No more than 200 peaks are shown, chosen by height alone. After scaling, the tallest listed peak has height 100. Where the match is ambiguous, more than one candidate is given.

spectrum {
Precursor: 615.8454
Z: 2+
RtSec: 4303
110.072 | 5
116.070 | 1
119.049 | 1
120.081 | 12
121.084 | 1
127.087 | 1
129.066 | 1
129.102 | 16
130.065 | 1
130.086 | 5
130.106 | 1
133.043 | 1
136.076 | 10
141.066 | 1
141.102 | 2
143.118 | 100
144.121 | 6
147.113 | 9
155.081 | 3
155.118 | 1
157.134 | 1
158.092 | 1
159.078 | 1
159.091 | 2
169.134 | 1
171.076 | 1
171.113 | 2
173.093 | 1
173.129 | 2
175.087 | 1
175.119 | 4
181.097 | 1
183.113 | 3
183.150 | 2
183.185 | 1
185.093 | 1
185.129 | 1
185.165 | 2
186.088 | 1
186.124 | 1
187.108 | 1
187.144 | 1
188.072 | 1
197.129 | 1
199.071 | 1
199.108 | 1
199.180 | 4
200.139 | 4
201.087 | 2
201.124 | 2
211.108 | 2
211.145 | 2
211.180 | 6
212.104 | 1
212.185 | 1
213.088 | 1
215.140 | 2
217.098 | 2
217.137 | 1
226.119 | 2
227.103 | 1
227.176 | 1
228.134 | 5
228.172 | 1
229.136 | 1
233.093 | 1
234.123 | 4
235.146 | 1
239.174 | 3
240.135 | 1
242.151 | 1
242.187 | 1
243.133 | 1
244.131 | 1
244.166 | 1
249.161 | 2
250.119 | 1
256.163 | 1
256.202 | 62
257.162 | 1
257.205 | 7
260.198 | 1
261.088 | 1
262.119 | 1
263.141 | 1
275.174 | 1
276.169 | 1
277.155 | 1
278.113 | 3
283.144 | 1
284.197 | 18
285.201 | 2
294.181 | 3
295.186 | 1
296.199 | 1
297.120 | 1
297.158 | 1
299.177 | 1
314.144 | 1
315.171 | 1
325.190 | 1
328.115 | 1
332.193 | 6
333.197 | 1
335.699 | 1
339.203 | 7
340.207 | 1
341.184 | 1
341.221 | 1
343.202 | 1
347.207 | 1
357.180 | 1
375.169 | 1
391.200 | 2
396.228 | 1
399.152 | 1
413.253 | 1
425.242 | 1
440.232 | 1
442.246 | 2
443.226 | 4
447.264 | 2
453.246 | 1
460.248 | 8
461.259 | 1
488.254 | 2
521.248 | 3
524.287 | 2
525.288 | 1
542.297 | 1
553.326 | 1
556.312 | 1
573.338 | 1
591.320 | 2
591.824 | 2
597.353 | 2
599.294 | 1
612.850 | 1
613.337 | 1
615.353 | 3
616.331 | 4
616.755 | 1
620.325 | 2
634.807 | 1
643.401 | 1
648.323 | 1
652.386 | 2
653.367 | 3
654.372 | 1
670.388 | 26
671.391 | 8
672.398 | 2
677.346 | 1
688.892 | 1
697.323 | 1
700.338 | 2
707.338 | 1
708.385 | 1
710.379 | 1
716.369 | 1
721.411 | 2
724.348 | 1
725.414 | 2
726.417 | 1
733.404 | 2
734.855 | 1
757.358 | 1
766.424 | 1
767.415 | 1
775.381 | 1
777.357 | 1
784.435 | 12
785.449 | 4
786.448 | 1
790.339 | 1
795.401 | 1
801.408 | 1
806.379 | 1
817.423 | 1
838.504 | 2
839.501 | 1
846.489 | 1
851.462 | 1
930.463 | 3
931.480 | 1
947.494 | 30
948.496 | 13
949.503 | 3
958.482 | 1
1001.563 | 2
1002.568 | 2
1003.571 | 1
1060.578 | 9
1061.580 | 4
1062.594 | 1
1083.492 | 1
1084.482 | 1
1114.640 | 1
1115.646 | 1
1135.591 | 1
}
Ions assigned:
mz,ion
147.113,y1 +K
275.174,y2 +Q
332.193,y3 +G
460.248,y4 +Q
573.338,y5 +L
670.388,y6 +P
335.699,y6^2
784.435,y7 +N
947.494,y8 +Y
1060.578,y9 +L
171.113,b1 +[Carbamidomethyl]-I
284.197,b2 +L
447.264,b3 +Y
129.102,y1-18
130.086,y1-17
257.162,y2-18
443.226,y4-17
556.312,y5-17
653.367,y6-17
930.463,y8-17
143.118,a1
256.202,a2
158.092,internal QG-28
183.150,internal PL-28
186.088,internal QG
211.145,internal PL
212.104,internal NP
242.151,internal LQ
249.161,internal LY-28
250.119,internal YN-28
277.155,internal LY
278.113,internal YN
314.144,internal QGQ
325.190,internal NPL
339.203,internal PLQ
375.169,internal YNP
391.200,internal LYN
453.246,internal NPLQ
136.076,immonium Y
130.106,y1-18 13C
144.121,a1 13C
257.205,a2 13C
285.201,b2 13C
333.197,y3 13C
340.207,internal PLQ 13C
654.372,y6-17 13C
671.391,y6 13C
672.398,y6 13C2
948.496,y8 13C
949.503,y8 13C2
1061.580,y9 13C
Matches:
1) [Carbamidomethyl]-ILYNPLQGQK	0.90
PTMs: carbamidomethylation on the N-terminus
Molecular formula: C56H91N15O16
Mass error: -0.5 ppm
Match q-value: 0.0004
Protein: CCN family member 1 (CCN1, O00622)
Observed mass: 1229.676 Da

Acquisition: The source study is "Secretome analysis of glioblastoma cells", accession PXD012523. Taxon: Homo sapiens. The study asks which proteins glioblastoma cells secrete under hypoxia in a PERK-dependent way. Conditioned serum-free media from LN308 cells were collected after 72 h under hypoxia or normoxia, with or without the PERK inhibitor GSK2606414, and analysed by label-free shotgun proteomics. Sample conditions: strain: LN308 glioblastoma cell line; material: conditioned medium (secretome); medium: serum-free DMEM; extract: ethanol-precipitated proteins, tryptic digest. Digested with trypsin. Mass spectrometer Q Exactive, fragmentation HCD.